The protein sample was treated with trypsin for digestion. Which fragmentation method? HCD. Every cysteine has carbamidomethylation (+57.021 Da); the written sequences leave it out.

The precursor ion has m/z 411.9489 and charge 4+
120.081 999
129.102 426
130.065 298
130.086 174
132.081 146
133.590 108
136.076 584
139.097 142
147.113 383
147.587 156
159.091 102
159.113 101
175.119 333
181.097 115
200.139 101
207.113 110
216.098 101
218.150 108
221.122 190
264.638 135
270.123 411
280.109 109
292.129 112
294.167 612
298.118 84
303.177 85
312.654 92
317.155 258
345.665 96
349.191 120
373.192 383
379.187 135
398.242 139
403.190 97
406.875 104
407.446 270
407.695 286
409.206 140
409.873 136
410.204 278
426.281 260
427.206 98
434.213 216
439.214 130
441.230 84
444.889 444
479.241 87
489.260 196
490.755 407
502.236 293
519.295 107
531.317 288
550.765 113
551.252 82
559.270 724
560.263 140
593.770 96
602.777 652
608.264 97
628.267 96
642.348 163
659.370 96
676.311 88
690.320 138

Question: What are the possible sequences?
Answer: RHFSNADRGDWQR
Match confidence: confident

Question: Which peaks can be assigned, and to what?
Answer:
120.081: F immonium
147.587: b2(2+)
159.091: W immonium
175.119: y1
221.122: b3(2+)
264.638: b4(2+)
294.167: b2
303.177: y2
312.654: b5-H2O(2+)
407.446: parent-H2O(4+)
407.695: parent-NH3(4+)
409.206: y6(2+)
489.260: y3
502.236: y8(2+)
593.770: y10-H2O(2+)
602.777: y10(2+)
676.311: y11(2+)

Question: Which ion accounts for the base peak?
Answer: It is F immonium at m/z 120.081: the immonium ion of phenylalanine.

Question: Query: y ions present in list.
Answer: y1, y2, y3, y6, y8, y10 and y11.

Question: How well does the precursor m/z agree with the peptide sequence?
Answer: Referenced to the computed m/z of 411.9489, the error is 0.0 ppm.